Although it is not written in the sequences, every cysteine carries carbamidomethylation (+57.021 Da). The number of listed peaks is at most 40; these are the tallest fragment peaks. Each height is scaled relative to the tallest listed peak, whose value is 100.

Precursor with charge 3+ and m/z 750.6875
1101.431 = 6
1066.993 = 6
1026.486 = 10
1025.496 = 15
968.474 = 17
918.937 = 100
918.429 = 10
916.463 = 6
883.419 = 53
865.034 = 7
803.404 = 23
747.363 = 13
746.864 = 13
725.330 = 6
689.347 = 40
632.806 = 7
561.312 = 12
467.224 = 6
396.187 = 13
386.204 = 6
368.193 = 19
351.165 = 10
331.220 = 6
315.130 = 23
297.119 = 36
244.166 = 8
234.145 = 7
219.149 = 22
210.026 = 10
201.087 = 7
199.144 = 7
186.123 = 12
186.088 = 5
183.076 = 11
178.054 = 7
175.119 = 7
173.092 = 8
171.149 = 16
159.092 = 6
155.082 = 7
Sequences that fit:
1. EANVACLDLGFQQGADTQ(deam)RR (95%)
Mods: deamidation on Q18
Chemical formula: C92H148N30O34S
Calculated mass: 2249.0495 Da
Cleavages seen: 11 of 19
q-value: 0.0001
Organism: Homo sapiens
Assigned peaks:
1101.431 = 6 n/a
1066.993 = 6 n/a
1026.486 = 10 n/a
1025.496 = 15 y18^2
968.474 = 17 y17^2
918.937 = 100 y16^2
918.429 = 10 n/a
916.463 = 6 n/a
883.419 = 53 y15^2
865.034 = 7 n/a
803.404 = 23 y14^2
747.363 = 13 y13^2 M+1
746.864 = 13 y13^2
725.330 = 6 n/a
689.347 = 40 y12^2
632.806 = 7 y11^2
561.312 = 12 y4
467.224 = 6 b5-H2O
396.187 = 13 b4-H2O
386.204 = 6 n/a
368.193 = 19 n/a
351.165 = 10 n/a
331.220 = 6 y2
315.130 = 23 b3
297.119 = 36 b3-H2O
244.166 = 8 n/a
234.145 = 7 n/a
219.149 = 22 n/a
210.026 = 10 n/a
201.087 = 7 b2
199.144 = 7 n/a
186.123 = 12 n/a
186.088 = 5 int AN
183.076 = 11 b2-H2O
178.054 = 7 n/a
175.119 = 7 y1
173.092 = 8 a2
171.149 = 16 n/a
159.092 = 6 n/a
155.082 = 7 n/a

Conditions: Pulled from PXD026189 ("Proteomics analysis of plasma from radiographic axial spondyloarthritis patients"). Species: Homo sapiens. Recorded for this sample: material: depleted plasma; treatment: adalimumab; clinical group: axial spondyloarthritis, non-responder. The proteins had been digested by trypsin. MS used: Q Exactive HF.